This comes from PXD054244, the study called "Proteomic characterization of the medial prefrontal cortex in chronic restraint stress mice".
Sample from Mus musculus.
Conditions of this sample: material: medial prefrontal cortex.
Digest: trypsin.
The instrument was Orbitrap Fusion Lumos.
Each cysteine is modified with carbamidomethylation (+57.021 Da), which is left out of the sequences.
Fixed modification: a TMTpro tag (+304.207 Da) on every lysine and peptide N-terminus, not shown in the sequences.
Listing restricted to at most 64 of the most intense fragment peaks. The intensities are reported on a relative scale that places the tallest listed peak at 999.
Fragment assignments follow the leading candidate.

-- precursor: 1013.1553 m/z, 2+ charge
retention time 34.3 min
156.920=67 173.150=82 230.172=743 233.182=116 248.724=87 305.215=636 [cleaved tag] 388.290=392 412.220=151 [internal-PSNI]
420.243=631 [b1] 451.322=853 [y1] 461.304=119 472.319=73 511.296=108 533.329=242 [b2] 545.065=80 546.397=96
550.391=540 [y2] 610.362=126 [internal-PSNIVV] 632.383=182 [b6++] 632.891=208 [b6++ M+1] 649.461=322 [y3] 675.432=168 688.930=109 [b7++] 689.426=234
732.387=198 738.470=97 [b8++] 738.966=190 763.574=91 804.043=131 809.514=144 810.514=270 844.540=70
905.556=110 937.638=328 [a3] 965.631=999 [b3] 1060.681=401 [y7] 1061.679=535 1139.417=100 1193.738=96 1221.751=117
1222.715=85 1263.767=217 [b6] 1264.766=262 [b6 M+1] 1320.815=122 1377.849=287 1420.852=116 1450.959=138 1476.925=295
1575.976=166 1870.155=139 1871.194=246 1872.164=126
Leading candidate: DLKPSNIVVK
Confidence: high
Next best: none
Modified residues: only the fixed ones
Calculated mass: 2024.2815 Da
Share of listed intensity explained: 51%
Cleavages seen: 7 of 9
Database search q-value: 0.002
Order not fixed by the main ion series: P4-N6